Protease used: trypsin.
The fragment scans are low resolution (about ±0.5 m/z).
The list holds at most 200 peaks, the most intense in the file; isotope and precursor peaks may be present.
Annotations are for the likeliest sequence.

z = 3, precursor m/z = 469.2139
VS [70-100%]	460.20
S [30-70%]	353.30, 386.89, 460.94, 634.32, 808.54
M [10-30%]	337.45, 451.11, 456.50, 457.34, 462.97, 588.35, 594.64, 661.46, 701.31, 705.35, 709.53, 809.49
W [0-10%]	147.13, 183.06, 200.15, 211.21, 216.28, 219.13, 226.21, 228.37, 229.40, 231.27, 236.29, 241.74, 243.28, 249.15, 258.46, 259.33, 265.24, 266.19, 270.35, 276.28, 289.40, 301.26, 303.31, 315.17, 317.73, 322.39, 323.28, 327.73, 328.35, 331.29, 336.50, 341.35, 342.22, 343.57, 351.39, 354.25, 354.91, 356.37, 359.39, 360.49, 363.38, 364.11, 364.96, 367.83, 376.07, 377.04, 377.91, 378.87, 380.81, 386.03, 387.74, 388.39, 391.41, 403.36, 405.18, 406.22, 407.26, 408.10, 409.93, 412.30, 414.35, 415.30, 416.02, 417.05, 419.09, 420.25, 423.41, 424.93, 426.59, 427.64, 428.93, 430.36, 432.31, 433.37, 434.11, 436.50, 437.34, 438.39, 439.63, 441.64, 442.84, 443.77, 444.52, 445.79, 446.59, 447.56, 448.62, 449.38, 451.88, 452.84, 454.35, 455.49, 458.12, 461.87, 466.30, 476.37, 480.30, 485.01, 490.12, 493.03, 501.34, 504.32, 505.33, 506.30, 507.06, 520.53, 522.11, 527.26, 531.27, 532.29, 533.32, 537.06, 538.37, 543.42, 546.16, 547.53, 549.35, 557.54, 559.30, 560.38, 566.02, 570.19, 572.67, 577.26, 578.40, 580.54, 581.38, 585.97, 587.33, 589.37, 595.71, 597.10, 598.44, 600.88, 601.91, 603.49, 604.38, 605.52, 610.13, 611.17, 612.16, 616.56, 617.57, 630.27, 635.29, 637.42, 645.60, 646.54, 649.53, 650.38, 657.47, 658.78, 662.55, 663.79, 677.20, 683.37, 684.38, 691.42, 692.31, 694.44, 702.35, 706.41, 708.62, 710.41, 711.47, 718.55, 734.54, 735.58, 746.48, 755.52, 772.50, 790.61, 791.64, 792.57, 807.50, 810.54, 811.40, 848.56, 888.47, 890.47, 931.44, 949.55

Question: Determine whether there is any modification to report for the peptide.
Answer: Yes. Reportable: oxidation on M3.

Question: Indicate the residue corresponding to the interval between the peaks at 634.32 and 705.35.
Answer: The separation is 71.03, consistent with alanine (A) at residue mass 71.04.

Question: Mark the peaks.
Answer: 147.13 y(1), 276.28 y(2), 351.39 b(7) 2+, 353.30 y(7) 2+, 386.89 b(8) 2+, 415.30 b(9) 2+, 451.11 b(10) 2+, 460.20 b(4), 506.30 y(4), 577.26 y(5), 578.40 y(5) M+1, 588.35 b(6), 589.37 b(6) M+1, 634.32 y(6), 635.29 y(6) M+1, 701.31 b(7), 702.35 b(7) M+1, 705.35 y(7), 706.41 y(7) M+1

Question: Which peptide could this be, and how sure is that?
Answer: NTM[Oxidation]PAGIAGADDEK (firm, 99%)

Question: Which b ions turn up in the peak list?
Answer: b4, b6, b7, b8, b9 and b10.